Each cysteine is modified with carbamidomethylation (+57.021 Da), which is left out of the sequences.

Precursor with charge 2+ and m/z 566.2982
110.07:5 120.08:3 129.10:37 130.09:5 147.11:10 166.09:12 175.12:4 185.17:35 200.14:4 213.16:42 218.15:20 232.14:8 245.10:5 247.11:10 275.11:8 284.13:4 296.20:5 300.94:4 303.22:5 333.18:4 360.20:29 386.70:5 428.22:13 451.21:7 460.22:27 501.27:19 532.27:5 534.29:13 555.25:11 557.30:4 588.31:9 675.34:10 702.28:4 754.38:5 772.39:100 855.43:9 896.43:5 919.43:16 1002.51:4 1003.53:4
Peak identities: y1-H2O = 129.10, y1-NH3 = 130.09, y1 = 147.11, a2 = 185.17, y2-H2O = 200.14, b2 = 213.16, y2 = 218.15, int(M[Oxidation]P) = 245.10, int(VM[Oxidation]) = 247.11, int(PAD) = 284.13, b3-CH4SO = 296.20, y3 = 333.18, b3 = 360.20, y8^2+ = 386.70, y9-CH4SO^2+ = 428.22, y9-H2O^2+ = 451.21, y9^2+ = 460.22, y5 = 501.27, int(PSSPAD) = 555.25, y6 = 588.31, y7 = 675.34, y8-H2O = 754.38, y8 = 772.39, y9-CH4SO = 855.43, b9-H2O = 896.43, y9 = 919.43
Candidates, best first:
* IVM[Oxidation]PSSPADAK: 99%
Mods: oxidation on M3 | Molecular formula: C48H82N12O17S | Mass error: +15.6 ppm | Cleavages seen: 8 of 10 | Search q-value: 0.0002 | From protein: Alpha-ketoacid dehydrogenase subunit beta (CNY62_01965, A0A1D2K762) | Position in protein: 145-155 | Taxon: Brochothrix thermosphacta

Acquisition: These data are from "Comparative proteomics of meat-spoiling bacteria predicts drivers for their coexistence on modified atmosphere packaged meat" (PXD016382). Sample details: material: bacterial cells; medium: meat simulation medium; time: exponential growth phase. Digested with trypsin. Which instrument and fragmentation? Q Exactive HF-X and HCD.